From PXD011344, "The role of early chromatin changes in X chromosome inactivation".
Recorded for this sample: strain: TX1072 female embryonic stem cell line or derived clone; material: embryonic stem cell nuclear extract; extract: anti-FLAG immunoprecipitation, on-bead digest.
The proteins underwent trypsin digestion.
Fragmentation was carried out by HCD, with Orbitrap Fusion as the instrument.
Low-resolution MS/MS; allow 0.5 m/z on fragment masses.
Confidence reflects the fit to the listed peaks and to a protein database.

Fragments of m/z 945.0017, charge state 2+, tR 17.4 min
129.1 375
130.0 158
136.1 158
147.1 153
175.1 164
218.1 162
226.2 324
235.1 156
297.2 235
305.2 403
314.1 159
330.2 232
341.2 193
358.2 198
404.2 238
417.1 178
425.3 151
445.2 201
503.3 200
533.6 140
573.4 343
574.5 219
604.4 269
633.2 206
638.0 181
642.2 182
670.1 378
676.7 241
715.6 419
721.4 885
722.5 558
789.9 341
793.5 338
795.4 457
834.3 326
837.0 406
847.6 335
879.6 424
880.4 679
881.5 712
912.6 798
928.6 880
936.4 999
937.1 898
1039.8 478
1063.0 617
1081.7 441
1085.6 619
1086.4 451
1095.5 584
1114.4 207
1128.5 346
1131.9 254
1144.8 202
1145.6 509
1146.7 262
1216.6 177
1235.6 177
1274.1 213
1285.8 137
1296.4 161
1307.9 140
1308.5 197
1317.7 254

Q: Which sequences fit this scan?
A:
* KRLAETQEEISAEVSAK, 99%

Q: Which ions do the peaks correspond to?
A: 936.4 precursor-H2O 2+, 1085.6 b9, 305.2 y3, 129.1 y1-H2O, 604.4 y6, 404.2 y4, 218.1 y2, 147.1 y1, 1285.8 b11